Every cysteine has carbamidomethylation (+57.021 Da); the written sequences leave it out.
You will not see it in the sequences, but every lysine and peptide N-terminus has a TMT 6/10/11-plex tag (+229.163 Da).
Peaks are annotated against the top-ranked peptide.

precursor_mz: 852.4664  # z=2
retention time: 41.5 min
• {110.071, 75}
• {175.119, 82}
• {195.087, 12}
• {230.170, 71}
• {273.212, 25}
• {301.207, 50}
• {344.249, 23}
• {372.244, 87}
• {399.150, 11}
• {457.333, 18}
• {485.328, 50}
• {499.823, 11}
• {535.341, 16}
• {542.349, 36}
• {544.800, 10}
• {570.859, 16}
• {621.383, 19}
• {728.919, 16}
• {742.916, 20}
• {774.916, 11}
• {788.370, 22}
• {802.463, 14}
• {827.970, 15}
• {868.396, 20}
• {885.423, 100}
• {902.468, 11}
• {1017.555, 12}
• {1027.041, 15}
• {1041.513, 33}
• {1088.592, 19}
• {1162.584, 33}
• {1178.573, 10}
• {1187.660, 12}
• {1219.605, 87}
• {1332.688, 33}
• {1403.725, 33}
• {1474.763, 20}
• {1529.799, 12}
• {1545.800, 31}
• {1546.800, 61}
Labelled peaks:
175.12	y1
230.17	cleaved tag
273.21	a1
301.21	b1
344.25	a2
372.24	b2
457.33	a3
485.33	b3
542.35	b4
802.46	b6
902.47	y8
1017.56	b8
1088.59	b9
1162.58	y10
1187.66	b10
1219.61	y11
1332.69	y12
1403.73	y13
Peptide: AAIGPYSQAVQVDR
Assignment confidence: 99%
Mods: only the fixed ones | Chemical formula: C72[13C]4H123N20[15N]O23 | Error: -1.3 ppm | Intensity explained: 56% | Bonds covered: 9 of 13 | Source protein: 2-iminobutanoate/2-iminopropanoate deaminase (Rida, P52760) | Protein positions: 16-29 | Species: Mus musculus

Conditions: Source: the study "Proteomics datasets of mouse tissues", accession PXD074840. The sample was prepared from Mus musculus. Sample details: strain: C57BL/6N; sex: male and female mixed in TMT set. Peptides were produced with trypsin as the protease. Tandem mass spectra were obtained on Orbitrap Exploris 240 by means of HCD fragmentation.